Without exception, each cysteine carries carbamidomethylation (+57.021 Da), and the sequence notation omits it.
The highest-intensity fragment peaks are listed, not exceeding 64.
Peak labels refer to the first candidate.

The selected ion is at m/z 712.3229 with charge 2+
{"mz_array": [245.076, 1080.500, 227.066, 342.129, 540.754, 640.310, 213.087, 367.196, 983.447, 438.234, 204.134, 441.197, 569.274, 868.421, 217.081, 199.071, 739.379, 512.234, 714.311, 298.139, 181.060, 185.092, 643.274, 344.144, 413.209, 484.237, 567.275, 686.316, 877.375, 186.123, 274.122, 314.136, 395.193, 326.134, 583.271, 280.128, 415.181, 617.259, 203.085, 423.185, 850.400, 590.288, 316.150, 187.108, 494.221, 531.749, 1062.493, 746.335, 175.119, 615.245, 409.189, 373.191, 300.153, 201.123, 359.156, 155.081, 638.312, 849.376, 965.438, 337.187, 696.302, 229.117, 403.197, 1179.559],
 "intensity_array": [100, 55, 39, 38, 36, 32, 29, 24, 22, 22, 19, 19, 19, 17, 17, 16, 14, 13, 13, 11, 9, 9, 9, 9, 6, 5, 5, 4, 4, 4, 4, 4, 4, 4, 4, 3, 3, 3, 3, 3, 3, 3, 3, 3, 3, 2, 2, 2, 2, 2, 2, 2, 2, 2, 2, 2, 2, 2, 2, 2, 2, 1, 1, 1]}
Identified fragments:
204.13	y2
367.20	y3
438.23	y4
569.27	y5
640.31	y6
739.38	y7
868.42	y8
983.45	y9
1080.50	y10
540.75	y10(2+)
1179.56	y11
590.29	y11(2+)
245.08	b2
344.14	b3
441.20	b4
186.12	y2-H2O
187.11	y2-NH3
965.44	y9-H2O
1062.49	y10-H2O
531.75	y10-H2O(2+)
227.07	b2-H2O
326.13	b3-H2O
423.19	b4-H2O
217.08	a2
316.15	a3
185.09	internal PD-CO
201.12	internal EV-CO
203.09	internal AM
213.09	internal PD
229.12	internal EV
274.12	internal AMA
300.15	internal EVA
342.13	internal PDE
373.19	internal VAMA
415.18	internal DEVA
512.23	internal PDEVA
643.27	internal PDEVAM
Shortlist:
  EDVPDEVAMAYGK [secure, 99%]

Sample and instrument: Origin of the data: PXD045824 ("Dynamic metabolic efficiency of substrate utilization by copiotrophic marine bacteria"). Species in the dataset: Alteromonas macleodii and Ruegeria pomeroyi DSS-3. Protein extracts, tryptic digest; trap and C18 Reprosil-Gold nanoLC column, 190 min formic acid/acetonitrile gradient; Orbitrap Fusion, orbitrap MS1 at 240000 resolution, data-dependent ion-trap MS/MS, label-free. Sample details: strain: DSS-3; material: cells; medium: acetate. Protein cleavage by trypsin. Tandem mass spectra were obtained on Orbitrap Fusion.